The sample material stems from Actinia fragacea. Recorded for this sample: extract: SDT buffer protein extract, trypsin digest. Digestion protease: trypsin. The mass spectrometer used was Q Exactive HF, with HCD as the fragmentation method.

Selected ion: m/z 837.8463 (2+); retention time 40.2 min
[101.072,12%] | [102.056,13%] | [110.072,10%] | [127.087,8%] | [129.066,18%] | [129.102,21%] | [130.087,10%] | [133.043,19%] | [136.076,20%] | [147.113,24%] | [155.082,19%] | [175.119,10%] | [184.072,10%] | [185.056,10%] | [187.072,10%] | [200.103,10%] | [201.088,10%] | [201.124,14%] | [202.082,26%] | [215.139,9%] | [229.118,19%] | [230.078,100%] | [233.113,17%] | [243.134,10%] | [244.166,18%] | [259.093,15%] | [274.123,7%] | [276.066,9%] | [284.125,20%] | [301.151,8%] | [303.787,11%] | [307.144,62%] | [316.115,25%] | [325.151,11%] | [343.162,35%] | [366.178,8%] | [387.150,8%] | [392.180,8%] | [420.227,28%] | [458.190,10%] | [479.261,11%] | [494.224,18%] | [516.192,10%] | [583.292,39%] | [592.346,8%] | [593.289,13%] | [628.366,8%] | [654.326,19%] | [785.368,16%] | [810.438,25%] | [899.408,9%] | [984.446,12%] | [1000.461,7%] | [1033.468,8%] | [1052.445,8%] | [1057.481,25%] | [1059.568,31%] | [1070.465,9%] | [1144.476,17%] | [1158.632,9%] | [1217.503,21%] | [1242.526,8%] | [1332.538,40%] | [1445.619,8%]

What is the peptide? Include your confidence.
NDIDC[Carbamidomethyl]GTNMAYIC[Carbamidomethyl]K (secure)

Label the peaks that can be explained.
- 129.10: y1-H2O
- 130.09: y1-NH3
- 133.04: C(cam) immonium
- 136.08: Y immonium
- 147.11: y1
- 201.12: int DI-CO
- 202.08: a2
- 229.12: int DI
- 230.08: b2
- 274.12: int IC[Carbamidomethyl]
- 276.07: int DC[Carbamidomethyl]
- 307.14: y2
- 325.15: b3-H2O
- 343.16: b3
- 420.23: y3
- 458.19: b4
- 583.29: y4
- 654.33: y5
- 785.37: y6
- 899.41: y7
- 1000.46: y8
- 1057.48: y9
- 1217.50: y10
- 1332.54: y11
- 1445.62: y12

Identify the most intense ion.
m/z: 230.078 | Ion: b2 | Description: the first 2 residues (ND), charge 1+

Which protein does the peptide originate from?
Uncharacterized protein LOC116296722 (LOC116296722, A0A6P8HZ03, Actinia tenebrosa), residues 1095 to 1108.

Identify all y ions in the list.
y1, y2, y3, y4, y5, y6, y7, y8, y9, y10, y11 and y12.